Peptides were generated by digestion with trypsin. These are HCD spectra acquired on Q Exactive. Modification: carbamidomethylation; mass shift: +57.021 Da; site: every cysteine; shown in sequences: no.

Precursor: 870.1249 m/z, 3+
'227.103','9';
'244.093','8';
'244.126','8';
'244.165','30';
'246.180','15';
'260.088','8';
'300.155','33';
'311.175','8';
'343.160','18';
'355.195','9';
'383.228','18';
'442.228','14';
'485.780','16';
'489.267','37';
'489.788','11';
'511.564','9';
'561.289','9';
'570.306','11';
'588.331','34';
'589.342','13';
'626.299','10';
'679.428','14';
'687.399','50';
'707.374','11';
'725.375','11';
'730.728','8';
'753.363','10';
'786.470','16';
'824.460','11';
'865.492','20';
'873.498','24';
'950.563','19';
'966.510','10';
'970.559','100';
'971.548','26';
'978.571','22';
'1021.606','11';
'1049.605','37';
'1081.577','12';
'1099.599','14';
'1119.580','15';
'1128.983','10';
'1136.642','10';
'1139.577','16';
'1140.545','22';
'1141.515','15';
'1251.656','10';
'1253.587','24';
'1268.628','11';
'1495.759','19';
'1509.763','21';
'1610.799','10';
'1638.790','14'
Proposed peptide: none found
Neutral mass: 2607.353 Da